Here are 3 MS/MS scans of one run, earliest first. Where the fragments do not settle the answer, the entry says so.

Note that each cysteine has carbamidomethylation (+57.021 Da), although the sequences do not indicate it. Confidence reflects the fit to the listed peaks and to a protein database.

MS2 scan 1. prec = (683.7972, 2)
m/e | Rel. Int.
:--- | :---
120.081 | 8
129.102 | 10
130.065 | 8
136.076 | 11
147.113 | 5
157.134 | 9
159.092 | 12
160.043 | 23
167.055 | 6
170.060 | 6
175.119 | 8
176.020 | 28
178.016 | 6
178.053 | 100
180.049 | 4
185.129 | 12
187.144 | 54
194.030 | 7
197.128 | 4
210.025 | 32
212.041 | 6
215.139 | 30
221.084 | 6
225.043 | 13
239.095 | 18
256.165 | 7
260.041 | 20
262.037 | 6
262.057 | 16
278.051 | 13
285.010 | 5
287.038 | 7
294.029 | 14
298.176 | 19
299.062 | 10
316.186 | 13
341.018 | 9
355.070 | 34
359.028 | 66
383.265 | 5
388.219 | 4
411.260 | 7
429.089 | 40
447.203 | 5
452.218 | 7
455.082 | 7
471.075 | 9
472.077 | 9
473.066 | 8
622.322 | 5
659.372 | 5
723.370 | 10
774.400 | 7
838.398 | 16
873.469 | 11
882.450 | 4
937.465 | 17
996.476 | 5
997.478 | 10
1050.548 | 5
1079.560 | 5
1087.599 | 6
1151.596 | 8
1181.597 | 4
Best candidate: no peptide assigned
Neutral mass: 1365.580 Da
Several fragments fit a peptide of similar m/z: TLTIVDTGIGM[+15.9949]TK/2 at m/z 683.37, with 147.11 [y1] | 215.14 [b2] | 316.19 [b3] | 452.22 [y4] | 622.32 [y6] | 723.37 [y7] | 838.40 [y8] | 937.47 [y9] | 1050.55 [y10] | 1151.60 [y11]

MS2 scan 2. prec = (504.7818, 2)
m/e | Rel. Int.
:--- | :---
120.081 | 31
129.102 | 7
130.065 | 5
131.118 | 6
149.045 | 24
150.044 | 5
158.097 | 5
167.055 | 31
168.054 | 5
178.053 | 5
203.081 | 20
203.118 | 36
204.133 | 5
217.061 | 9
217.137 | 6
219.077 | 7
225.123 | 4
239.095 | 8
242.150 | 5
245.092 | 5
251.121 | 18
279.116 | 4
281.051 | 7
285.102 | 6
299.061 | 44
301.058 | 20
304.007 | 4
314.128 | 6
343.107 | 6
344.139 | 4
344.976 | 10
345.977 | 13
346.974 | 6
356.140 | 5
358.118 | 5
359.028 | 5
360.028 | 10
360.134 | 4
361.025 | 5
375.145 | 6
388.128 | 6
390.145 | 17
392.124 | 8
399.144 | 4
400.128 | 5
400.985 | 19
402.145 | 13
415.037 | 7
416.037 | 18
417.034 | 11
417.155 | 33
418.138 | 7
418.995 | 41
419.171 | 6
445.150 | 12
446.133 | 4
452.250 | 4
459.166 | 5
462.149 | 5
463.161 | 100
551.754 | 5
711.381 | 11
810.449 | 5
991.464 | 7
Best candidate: TPVFIFER (tentative)
Neutral mass: 1007.549 Da
Fragment assignments: 711.38 [y5] | 810.45 [y6 +V] | 120.08 [F immonium]

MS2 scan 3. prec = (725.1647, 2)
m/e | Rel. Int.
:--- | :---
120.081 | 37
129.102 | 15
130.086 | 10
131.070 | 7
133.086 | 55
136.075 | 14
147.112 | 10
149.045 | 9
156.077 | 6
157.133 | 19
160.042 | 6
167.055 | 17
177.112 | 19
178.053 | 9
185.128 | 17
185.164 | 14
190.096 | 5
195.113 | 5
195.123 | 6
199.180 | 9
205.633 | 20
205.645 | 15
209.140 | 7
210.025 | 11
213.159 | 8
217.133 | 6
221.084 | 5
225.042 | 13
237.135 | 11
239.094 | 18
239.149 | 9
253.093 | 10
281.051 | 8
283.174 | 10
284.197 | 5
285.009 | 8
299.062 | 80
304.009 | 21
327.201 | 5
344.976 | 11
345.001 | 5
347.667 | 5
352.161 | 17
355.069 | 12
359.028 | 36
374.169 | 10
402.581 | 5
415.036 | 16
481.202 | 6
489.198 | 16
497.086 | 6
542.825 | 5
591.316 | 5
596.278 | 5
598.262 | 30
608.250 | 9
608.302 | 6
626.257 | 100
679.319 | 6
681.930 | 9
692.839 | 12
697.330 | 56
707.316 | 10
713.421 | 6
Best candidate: none found
Neutral mass: 1448.315 Da

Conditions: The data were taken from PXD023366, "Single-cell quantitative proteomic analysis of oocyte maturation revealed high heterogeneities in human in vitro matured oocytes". Source species: Homo sapiens. The digestion used trypsin. Fragmentation was carried out by HCD, with Q Exactive HF as the instrument.